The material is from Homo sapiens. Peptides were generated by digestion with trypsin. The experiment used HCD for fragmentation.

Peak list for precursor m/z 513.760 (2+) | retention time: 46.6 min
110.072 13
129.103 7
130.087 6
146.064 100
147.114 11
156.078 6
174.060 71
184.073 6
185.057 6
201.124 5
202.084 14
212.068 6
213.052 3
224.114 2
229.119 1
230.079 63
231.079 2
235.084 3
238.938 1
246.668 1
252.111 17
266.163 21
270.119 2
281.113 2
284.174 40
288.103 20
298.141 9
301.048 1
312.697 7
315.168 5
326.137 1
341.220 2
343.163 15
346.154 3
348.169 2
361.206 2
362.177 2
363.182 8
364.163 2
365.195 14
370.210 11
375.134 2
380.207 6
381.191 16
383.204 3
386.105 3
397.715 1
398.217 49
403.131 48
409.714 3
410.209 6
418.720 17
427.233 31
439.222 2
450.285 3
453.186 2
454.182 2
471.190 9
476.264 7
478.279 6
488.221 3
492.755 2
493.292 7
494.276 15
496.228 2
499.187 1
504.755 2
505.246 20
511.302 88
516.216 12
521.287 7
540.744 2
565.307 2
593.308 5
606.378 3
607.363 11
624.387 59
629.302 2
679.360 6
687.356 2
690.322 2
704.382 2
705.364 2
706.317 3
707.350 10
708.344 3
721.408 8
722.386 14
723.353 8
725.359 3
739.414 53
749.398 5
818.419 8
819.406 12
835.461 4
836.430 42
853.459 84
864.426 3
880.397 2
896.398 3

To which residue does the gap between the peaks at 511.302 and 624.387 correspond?
A gap of 113.085 fits leucine or isoleucine (L/I), residue mass 113.084.

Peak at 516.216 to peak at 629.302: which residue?
Observed difference: 113.086. Matching residue: leucine or isoleucine (L/I). Residue mass: 113.084.

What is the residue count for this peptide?
Its length is 8 residues.

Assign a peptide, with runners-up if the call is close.
(ac)-MNDILNHK, 0.99

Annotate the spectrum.
147.114: y1
284.174: y2
398.217: y3
511.302: y4
624.387: y5
312.697: y5^2
739.414: y6
370.210: y6^2
853.459: y7
427.233: y7^2
174.060: b1
288.103: b2
403.131: b3
516.216: b4
629.302: b5
880.397: b7
129.103: y1-18
130.087: y1-17
266.163: y2-18
380.207: y3-18
381.191: y3-17
493.292: y4-18
494.276: y4-17
607.363: y5-17
721.408: y6-18
722.386: y6-17
361.206: y6-18^2
836.430: y7-17
418.720: y7-17^2
386.105: b3-17
499.187: b4-17
146.064: a1
375.134: a3
488.221: a4
504.755: precursor-18^2
505.246: precursor-17^2
201.124: int DI-28
202.084: int ND-28
224.114: int NH-28
229.119: int DI
230.079: int ND
252.111: int NH
341.220: int ILN
343.163: int NDI
365.195: int LNH
478.279: int ILNH
110.072: imm H

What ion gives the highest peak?
The signal at m/z 146.064 corresponds to a1, namely the first residue (M), charge 1+, minus CO.

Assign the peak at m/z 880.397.
Ion b7 is the peak at m/z 880.397: the first 7 residues (MNDILNH), charge 1+.

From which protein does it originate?
Bleomycin hydrolase (BLMH, Q13867), residues 177 to 184.

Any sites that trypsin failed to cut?
None present.